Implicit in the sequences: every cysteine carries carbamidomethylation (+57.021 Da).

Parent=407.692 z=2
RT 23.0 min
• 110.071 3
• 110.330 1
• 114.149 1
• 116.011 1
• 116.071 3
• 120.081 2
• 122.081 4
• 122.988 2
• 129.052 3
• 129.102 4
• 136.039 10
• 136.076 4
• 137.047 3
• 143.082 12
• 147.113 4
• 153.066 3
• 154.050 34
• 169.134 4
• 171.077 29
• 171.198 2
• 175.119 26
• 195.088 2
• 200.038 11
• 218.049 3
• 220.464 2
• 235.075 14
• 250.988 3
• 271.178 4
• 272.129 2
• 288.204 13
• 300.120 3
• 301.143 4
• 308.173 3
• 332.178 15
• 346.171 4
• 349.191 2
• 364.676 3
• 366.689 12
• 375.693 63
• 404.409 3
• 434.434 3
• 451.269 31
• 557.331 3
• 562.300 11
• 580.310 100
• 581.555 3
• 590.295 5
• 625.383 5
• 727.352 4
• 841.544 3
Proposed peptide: SM[Oxidation]EYLR (99%)
Modifications: oxidation on M2
Calculated monoisotopic mass: 813.3691 Da
Cleavages seen: 5 of 5
Species: Homo sapiens
Residues the ladder does not order: none
Peak identities: 136.076 is immonium Y | 171.077 is b(2)-CH4SO | 175.119 is y(1) | 235.075 is b(2) | 271.178 is y(2)-NH3 | 288.204 is y(2) | 300.120 is b(3)-CH4SO | 375.693 is parent-CH4SO²⁺ | 451.269 is y(3) | 562.300 is y(4)-H2O | 580.310 is y(4) | 727.352 is y(5)

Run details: The sample was prepared from Homo sapiens. Cleaved with trypsin. Fragmentation by HCD.